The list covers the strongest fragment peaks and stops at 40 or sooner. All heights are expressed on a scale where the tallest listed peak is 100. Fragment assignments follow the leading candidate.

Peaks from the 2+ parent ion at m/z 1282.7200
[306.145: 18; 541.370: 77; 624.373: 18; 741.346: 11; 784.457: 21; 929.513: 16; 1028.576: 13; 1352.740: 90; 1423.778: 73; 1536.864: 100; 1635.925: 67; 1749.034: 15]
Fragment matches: 1536.86: y16+; 1352.74: y14+; 541.37: y5+; 1423.78: y15+; 1635.93: y17+; 784.46: y8+; 306.15: b3+; 929.51: b10+; 1749.03: y18+; 1028.58: b11+
Putative peptide: SAFVGSGPLLVLAAPTAVEGGEPAILK
ID confidence: 90%
Modifications: none | Elemental formula: C118H194N28O35 | Calculated monoisotopic mass: 2563.4261 Da | Error: -0.3 ppm | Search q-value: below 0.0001 | Protein: Peptidase, M16 family (CCNA_02721, A0A0H3CCX1) | Organism: Caulobacter vibrioides | Measured neutral mass: 2563.425 Da | Stretches of unproven order: S1-F3, V4-L9, A14-E19, G20-E22, P23-K27

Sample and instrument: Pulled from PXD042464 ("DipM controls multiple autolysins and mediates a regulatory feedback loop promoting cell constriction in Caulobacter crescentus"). The sample derives from Caulobacter vibrioides. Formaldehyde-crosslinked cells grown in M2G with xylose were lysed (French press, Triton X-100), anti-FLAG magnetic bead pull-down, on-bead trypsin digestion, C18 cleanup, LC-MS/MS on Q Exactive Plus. Conditions of this sample: strain: NA1000 derivative; material: cells; extract: anti-FLAG co-immunoprecipitation after formaldehyde crosslinking. The sample was digested using trypsin. Instrument: Q Exactive Plus, HCD.